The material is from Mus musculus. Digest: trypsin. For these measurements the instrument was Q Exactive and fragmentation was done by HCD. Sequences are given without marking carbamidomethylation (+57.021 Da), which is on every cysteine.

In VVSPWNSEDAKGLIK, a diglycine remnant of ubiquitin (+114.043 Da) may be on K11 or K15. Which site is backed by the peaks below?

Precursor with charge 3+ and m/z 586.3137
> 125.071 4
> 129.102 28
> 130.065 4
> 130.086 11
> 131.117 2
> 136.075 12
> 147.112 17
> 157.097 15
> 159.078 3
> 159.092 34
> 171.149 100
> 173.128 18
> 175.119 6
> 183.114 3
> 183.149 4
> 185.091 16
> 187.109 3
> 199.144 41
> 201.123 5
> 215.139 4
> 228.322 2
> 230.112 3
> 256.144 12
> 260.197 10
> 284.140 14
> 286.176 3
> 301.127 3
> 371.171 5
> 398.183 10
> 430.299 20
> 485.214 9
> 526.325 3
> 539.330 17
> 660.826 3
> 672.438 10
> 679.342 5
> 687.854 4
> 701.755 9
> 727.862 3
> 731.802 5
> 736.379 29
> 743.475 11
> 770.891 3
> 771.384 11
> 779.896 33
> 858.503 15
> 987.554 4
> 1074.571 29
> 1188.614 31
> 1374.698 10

The peptide is VVSPWNSEDAK(gg)GLIK, with the modification on K11. The ions y1 at 147.112, y2 at 260.197 and y4 at 430.299 fit K11 and not K15.

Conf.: near certain
Peak assignments: 147.112 y1; 260.197 y2; 430.299 y4; 672.438 y5; 743.475 y6; 858.503 y7; 987.554 y8; 1074.571 y9; 1188.614 y10; 1374.698 y11; 687.854 y11²⁺; 736.379 y12²⁺; 779.896 y13²⁺; 199.144 b2; 286.176 b3; 129.102 y1-H2O; 130.086 y1-NH3; 679.342 y11-NH3²⁺; 727.862 y12-NH3²⁺; 770.891 y13-H2O²⁺; 771.384 y13-NH3²⁺; 171.149 a2; 157.097 internal-SP-CO; 185.091 internal-SP; 187.109 internal-VS; 256.144 internal-PW-CO; 284.140 internal-PW; 301.127 internal-WN; 371.171 internal-SPW; 398.183 internal-PWN; 485.214 internal-SPWN; 159.092 immonium W